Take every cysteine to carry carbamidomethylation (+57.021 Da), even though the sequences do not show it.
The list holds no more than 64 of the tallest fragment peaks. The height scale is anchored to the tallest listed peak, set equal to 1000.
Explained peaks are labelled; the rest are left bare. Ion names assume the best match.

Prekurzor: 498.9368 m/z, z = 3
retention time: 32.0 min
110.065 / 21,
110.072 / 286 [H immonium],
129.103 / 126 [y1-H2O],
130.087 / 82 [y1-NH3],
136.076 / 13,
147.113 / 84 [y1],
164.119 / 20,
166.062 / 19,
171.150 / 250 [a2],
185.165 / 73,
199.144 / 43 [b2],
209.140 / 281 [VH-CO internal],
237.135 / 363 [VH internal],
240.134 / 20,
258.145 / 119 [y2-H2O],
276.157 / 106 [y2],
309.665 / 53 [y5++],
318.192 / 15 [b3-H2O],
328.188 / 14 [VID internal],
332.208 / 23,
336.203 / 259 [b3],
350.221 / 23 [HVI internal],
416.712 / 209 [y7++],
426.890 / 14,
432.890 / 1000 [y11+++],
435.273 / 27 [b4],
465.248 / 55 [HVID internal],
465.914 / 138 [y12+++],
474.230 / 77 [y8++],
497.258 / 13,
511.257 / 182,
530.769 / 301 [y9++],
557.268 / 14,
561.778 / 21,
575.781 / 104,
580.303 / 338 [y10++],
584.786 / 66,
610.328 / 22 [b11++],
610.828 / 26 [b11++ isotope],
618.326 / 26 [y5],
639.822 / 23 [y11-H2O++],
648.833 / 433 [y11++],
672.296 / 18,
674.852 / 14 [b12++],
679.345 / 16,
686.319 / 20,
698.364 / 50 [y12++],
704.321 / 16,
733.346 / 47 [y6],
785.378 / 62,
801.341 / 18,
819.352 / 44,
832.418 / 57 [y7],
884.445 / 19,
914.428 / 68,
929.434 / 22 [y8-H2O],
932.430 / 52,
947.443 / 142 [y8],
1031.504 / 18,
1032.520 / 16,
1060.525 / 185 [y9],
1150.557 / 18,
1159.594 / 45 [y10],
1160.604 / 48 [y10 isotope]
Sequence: VVHVIDVDRGEEK
Confidence in the match: 0.99
PTMs: none; Formula: C64H107N19O22; Intensity explained: 84%; Species: Homo sapiens; Observed mass: 1493.789 Da; Order not fixed by the main ion series: R9-E11

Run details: The sample comes from Homo sapiens. How were the ions fragmented? By HCD.